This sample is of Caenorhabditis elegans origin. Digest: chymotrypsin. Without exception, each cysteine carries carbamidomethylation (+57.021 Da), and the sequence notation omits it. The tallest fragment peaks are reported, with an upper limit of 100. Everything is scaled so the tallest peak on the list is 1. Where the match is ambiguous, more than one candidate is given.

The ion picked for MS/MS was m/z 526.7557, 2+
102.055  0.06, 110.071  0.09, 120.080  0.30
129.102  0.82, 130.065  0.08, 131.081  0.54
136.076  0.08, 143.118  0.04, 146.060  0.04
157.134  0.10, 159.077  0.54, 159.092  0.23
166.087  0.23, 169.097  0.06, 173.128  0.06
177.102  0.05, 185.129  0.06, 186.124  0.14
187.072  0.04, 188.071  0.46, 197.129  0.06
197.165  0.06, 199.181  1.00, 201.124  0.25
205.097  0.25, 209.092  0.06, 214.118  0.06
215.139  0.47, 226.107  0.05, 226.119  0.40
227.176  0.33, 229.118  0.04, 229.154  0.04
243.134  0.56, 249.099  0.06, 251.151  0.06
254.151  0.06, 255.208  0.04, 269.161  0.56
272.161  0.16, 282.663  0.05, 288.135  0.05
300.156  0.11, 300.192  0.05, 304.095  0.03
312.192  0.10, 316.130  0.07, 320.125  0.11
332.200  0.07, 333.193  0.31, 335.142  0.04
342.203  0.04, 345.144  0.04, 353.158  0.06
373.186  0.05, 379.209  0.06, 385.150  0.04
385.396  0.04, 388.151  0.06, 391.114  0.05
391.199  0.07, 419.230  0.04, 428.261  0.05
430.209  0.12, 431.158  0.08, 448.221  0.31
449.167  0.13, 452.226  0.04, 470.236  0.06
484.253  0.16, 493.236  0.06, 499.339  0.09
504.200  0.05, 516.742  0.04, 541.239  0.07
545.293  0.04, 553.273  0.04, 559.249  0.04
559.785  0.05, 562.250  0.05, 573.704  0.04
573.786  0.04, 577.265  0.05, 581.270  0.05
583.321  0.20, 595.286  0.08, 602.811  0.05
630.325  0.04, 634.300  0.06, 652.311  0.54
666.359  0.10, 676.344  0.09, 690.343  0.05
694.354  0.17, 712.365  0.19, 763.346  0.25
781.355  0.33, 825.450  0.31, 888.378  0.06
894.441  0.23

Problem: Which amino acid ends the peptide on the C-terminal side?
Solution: Tryptophan [W].

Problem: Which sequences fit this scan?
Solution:
- SALEGFDKW - 99%

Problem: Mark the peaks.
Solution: [(131.08, "a2"), (159.08, "b2"), (652.31, "y5"), (781.36, "y6"), (448.22, "y3"), (333.19, "y2"), (120.08, "imm. F"), (205.10, "y1"), (763.35, "y6-H2O"), (894.44, "y7"), (159.09, "imm. W"), (272.16, "b3"), (449.17, "internal EGFD"), (430.21, "y3-H2O"), (300.16, "internal LEG"), (320.13, "internal GFD"), (595.29, "y4"), (391.20, "internal FDK"), (102.06, "imm. E"), (634.30, "y5-H2O"), (254.15, "b3-H2O")]

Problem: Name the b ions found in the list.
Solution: b2 and b3.

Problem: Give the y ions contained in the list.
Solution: y1, y2, y3, y4, y5, y6 and y7.

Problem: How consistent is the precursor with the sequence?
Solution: The theoretical m/z is 526.7560, which gives an error of -0.6 ppm.

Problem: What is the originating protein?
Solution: Succinate-semialdehyde dehydrogenase, mitochondrial (alh-7, O02266), residues 63 to 71.